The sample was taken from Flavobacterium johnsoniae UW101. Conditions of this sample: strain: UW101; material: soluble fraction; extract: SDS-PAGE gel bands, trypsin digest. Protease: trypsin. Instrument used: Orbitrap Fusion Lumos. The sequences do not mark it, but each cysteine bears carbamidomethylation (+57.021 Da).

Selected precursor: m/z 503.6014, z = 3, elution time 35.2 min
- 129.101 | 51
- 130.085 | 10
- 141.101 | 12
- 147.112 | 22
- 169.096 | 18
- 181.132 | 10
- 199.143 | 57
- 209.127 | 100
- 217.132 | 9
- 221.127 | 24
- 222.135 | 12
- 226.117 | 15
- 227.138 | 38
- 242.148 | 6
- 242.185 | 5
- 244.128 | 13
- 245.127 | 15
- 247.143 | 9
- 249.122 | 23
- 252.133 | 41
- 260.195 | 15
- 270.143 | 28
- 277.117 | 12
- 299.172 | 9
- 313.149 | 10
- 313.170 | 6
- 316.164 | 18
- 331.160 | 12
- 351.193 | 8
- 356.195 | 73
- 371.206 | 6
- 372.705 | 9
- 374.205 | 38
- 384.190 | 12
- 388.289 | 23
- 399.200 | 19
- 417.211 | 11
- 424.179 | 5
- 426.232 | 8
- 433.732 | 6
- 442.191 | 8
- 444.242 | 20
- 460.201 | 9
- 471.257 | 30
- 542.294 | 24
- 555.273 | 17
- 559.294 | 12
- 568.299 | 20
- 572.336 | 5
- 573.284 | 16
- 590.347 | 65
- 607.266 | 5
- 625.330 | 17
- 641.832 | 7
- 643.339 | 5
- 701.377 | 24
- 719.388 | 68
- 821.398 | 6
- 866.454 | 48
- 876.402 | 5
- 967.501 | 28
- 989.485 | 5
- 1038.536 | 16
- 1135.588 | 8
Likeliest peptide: [+26.0157]-VTFPATFESDKIK - highly likely, 90%
Monoisotopic mass: 1507.7922 Da
Precursor error: -6.5 ppm
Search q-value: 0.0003
From protein: Cytochrome C oxidase Cbb3 (Fjoh_2540, A5FGU4)
Location: 77-89
Taxon: Flavobacterium johnsoniae
Neutral mass: 1507.782 Da
Identified fragments: y1-H2O 129.101, y1-NH3 130.085, int(PA-CO) 141.101, y1 147.112, int(PA) 169.096, a2 199.143, b2-H2O 209.127, int(FP-CO) 217.132, int(TF-CO) 221.127, b2 227.138, y2-H2O 242.185, int(DK) 244.128, int(FP) 245.127, int(TF) 249.122, int(PAT-H2O) 252.133, y2 260.195, int(PAT) 270.143, int(FE) 277.117, int(SDK-H2O) 313.149, int(FPA) 316.164, int(SDK) 331.160, y6-H2O++ 351.193, b3-H2O 356.195, b3 374.205, y3 388.289, int(TFPA) 417.211, y7++ 433.732, int(SDKI) 444.242, int(ESDK) 460.201, b4 471.257, b5 542.294, y10-H2O++ 559.294, y10++ 568.299, y5-H2O 572.336, y5 590.347, b6-H2O 625.330, y11++ 641.832, b6 643.339, y6-H2O 701.377, y6 719.388, y7 866.454, y8 967.501, y9 1038.536, y10 1135.588